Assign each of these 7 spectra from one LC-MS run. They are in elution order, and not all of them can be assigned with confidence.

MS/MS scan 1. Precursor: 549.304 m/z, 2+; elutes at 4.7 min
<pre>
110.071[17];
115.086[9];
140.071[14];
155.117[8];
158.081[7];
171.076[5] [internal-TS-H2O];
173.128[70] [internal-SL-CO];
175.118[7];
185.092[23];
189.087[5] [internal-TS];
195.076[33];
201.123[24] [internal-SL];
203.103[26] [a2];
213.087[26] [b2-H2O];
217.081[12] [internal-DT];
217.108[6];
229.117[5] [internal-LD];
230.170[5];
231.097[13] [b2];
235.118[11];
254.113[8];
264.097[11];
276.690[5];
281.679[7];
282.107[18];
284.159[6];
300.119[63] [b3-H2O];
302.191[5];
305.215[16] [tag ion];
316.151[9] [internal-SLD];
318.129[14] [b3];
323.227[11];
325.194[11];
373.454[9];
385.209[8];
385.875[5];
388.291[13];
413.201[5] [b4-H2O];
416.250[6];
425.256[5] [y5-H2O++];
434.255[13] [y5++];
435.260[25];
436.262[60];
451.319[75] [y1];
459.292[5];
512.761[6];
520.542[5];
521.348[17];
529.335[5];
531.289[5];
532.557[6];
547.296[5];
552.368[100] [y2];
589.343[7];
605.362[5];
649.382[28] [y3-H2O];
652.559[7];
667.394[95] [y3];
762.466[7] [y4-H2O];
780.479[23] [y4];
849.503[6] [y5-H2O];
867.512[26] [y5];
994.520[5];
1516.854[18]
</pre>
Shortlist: {"ETSLDTK(+304.21)": "confident"}
PTMs: a TMTpro tag on K7; Backbone bonds with an ion: 5 of 6; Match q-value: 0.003; Neutral mass: 1096.593 Da

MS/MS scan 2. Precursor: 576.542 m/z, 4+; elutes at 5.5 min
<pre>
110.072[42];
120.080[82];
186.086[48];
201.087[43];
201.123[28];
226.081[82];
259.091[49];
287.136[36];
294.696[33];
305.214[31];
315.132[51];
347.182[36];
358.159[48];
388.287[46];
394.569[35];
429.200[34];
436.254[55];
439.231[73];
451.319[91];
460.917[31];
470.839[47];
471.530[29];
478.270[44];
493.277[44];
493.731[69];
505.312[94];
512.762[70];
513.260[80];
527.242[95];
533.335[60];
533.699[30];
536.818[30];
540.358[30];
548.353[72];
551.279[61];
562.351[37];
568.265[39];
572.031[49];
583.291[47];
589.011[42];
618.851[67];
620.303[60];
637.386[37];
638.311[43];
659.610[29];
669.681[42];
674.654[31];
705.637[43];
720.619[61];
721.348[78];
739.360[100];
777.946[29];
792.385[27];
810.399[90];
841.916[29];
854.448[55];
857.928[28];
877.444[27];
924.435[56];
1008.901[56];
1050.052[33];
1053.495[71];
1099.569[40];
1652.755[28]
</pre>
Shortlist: no confident match
Neutral mass: 2302.139 Da

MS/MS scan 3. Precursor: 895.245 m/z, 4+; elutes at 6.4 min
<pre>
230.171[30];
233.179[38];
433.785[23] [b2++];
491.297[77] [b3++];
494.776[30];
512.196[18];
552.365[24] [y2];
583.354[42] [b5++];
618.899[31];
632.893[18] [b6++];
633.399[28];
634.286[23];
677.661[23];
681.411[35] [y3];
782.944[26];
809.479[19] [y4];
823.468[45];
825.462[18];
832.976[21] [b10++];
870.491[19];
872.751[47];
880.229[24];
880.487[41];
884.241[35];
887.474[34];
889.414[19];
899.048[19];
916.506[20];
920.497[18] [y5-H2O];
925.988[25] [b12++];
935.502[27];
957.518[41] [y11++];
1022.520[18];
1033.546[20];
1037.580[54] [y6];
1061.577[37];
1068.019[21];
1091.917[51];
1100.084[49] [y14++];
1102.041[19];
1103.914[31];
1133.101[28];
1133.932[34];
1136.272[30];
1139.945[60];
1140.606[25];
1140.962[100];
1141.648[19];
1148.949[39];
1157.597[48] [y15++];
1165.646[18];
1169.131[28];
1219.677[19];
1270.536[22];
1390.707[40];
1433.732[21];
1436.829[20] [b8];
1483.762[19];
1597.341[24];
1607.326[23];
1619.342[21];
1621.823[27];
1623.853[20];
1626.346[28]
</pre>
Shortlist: {"(+304.21)-K(+304.21)EDIAVN(+0.98)GEVEGK(+304.21)EEVEQETK(+304.21)": "probable"}
PTMs: a TMTpro tag on the N-terminus, a TMTpro tag on K1, deamidation on N7, a TMTpro tag on K13 and a TMTpro tag on K21; Backbone bonds with an ion: 12 of 20; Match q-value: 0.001; Neutral mass: 3576.951 Da

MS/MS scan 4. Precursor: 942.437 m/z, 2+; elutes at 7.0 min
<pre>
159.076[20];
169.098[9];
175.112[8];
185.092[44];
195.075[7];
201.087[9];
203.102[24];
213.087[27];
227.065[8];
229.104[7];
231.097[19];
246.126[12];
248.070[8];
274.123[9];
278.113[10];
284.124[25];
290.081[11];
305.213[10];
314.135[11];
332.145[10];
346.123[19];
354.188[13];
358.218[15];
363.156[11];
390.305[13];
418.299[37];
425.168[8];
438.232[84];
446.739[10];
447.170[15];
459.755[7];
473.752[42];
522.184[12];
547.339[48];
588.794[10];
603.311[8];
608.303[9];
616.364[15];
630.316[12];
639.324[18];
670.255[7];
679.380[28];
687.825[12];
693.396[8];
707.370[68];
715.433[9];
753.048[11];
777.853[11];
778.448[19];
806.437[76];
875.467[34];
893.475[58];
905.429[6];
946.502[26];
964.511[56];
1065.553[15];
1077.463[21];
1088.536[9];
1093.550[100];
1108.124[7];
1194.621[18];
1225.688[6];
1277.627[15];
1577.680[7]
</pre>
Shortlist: no reliable match
Neutral mass: 1882.859 Da

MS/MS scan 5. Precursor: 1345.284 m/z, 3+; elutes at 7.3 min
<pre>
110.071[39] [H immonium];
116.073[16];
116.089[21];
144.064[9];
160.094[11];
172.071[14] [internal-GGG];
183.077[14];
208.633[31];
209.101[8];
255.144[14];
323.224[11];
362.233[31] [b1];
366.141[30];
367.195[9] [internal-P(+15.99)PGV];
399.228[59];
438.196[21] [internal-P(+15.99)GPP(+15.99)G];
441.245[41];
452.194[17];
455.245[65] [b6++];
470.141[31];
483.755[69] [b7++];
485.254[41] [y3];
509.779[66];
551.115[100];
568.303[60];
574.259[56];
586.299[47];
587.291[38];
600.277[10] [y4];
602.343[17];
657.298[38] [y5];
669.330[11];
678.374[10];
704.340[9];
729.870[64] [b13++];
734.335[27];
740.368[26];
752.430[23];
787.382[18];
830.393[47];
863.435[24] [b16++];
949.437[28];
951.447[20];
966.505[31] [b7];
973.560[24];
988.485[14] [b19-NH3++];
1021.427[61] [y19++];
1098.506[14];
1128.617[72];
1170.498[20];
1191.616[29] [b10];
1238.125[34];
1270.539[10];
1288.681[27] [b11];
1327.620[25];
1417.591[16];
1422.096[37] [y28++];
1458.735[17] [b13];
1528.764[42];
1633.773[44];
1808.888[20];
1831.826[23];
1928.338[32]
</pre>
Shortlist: {"(+304.21)-GPQGHQGPAGPP(+15.99)GPP(+15.99)GP(+15.99)PGP(+15.99)PGVSGGGYDFGYDGDFYR": "unlikely", "(+304.21)-GPQGHQGPAGPP(+15.99)GP(+15.99)PGPP(+15.99)GP(+15.99)PGVSGGGYDFGYDGDFYR": "unlikely", "(+304.21)-GPQGHQGPAGPP(+15.99)GP(+15.99)PGP(+15.99)PGPP(+15.99)GVSGGGYDFGYDGDFYR": "unlikely"}
The doubt is over which residue is modified.
Neutral mass: 4032.830 Da

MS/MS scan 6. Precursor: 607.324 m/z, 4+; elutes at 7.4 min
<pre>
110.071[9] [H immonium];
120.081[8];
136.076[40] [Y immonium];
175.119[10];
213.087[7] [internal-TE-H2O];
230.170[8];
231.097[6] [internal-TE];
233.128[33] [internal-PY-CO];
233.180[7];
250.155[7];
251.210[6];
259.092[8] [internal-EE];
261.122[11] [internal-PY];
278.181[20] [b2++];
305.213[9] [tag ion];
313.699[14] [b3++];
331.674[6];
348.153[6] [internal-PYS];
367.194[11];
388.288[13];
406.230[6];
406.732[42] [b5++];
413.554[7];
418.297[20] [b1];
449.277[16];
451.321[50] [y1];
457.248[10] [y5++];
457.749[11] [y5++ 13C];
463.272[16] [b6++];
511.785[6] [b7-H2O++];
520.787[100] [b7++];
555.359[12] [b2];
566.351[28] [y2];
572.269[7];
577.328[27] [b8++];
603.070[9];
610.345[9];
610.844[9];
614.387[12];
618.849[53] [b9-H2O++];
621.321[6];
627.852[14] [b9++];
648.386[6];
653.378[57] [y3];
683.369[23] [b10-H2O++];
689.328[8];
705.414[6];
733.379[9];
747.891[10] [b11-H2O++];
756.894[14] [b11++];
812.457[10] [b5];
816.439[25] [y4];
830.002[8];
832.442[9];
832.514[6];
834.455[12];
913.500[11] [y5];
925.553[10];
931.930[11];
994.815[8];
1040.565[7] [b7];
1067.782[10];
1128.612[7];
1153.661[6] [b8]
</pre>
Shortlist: {"(+304.21)-LHAEGIDLTEEPYSDK(+304.21) with an M+1 precursor": "confident"}
PTMs: a TMTpro tag on the N-terminus and a TMTpro tag on K16; Backbone bonds with an ion: 13 of 15; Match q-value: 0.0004; Neutral mass: 2425.267 Da (M+1 peak)

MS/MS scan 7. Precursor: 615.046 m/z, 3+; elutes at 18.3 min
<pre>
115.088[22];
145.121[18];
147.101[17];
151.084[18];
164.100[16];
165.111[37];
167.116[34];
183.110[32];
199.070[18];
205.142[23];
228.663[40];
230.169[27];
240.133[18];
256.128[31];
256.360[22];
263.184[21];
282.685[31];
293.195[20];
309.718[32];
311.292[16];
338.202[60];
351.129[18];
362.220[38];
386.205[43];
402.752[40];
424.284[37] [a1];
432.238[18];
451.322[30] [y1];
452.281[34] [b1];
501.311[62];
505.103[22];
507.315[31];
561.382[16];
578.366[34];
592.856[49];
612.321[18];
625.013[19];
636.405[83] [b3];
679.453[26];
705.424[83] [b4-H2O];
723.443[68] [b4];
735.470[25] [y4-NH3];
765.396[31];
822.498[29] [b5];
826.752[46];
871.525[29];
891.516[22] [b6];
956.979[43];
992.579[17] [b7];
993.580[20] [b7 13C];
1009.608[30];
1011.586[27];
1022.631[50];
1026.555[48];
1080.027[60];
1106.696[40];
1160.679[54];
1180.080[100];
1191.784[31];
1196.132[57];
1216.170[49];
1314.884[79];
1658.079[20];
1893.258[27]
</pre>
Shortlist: {"(+304.21)-FLASVS(-18.01)TVLTSK(+304.21)": "possible", "(+304.21)-FLASVST(-18.01)VLTSK(+304.21)": "unlikely", "(+304.21)-FLASVSTVLT(-18.01)SK(+304.21)": "unlikely", "(+304.21)-FLASVSTVLTS(-18.01)K(+304.21)": "unlikely"}
The doubt is over which residue is modified.
Neutral mass: 1842.116 Da

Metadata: Species: Homo sapiens. The sample: run type: fraction series; material: spinal cord tissue; extract: high-pH reversed-phase peptide fraction; fraction: 55. Digest: trypsin. Instrument = Orbitrap Astral; fragmentation = HCD.